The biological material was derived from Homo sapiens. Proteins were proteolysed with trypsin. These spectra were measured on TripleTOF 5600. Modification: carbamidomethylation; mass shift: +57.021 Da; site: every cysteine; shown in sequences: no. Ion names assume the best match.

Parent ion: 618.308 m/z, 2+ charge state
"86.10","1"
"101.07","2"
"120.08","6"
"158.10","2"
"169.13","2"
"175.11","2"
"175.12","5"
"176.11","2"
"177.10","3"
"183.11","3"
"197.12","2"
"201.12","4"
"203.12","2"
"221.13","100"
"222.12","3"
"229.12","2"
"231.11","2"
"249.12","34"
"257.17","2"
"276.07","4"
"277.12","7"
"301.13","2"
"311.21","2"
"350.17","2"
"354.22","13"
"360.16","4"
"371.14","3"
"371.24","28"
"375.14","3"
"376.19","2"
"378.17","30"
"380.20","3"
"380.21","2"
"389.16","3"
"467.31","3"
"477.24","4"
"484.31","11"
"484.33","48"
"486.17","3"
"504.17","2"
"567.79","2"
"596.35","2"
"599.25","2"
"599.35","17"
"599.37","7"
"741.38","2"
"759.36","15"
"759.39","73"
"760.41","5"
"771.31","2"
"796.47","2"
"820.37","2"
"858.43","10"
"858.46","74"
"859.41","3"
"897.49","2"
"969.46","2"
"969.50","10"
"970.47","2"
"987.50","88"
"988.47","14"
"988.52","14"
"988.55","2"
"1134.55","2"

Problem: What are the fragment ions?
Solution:
* 221.13 = a2
* 987.50 = y8
* 858.46 = y7
* 759.39 = y6
* 484.33 = y4
* 249.12 = b2
* 378.17 = b3
* 371.24 = y3
* 599.35 = y5
* 354.22 = y3-NH3
* 969.50 = y8-H2O
* 277.12 = internal FE
* 120.08 = imm(F)
* 175.12 = y1
* 201.12 = internal EV-CO
* 360.16 = b3-H2O
* 276.07 = internal CD
* 477.24 = b4
* 380.20 = y6++
* 970.47 = y8-NH3
* 229.12 = internal EV
* 376.19 = internal FEV
* 257.17 = y2-NH3
* 231.11 = b2-H2O
* 741.38 = y6-H2O
* 567.79 = y9++
* 1134.55 = y9
* 350.17 = a3
* 86.10 = imm(L/I)

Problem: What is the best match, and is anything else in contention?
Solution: TFEVCDLPVR
Confidence: 99%

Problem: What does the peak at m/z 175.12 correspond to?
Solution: That peak, m/z 175.12, is y1: the last residue (R), charge 1+.

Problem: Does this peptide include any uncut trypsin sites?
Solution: Zero.

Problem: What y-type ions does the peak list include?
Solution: y1, y3, y4, y5, y6, y7, y8 and y9.